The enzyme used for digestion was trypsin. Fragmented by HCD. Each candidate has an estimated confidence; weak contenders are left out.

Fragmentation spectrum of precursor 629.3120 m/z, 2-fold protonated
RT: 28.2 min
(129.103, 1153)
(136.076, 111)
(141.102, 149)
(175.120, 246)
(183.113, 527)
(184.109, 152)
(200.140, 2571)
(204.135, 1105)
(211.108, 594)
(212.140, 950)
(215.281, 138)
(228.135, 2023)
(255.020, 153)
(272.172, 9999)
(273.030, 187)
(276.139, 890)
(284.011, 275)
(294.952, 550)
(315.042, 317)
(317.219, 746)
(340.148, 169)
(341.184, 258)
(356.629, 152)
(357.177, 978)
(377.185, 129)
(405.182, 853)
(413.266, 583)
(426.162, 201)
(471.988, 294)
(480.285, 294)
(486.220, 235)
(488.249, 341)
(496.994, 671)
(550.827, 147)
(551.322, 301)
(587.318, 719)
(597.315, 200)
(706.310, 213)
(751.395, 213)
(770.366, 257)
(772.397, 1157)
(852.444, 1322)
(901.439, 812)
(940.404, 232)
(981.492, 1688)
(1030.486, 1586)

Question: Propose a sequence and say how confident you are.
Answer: NLQ[Deamidated]EGQVTDPR - 90%

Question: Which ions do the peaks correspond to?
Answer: 175.120 (y1), 200.140 (a2), 211.108 (b2-NH3), 228.135 (b2), 272.172 (y2), 340.148 (b3-NH3), 357.177 (b3), 486.220 (b4), 488.249 (y4), 587.318 (y5), 770.366 (b7), 772.397 (y7), 901.439 (y8), 1030.486 (y9)

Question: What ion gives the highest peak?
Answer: The m/z 272.172 peak is y2, meaning the last 2 residues (PR), charge 1+.

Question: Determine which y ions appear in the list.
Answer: y1, y2, y4, y5, y7, y8 and y9.

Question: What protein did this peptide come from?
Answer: CCR4-NOT transcription complex subunit 9 (CNOT9, Q92600), residues 282 to 292.

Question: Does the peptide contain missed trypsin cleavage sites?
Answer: No, none.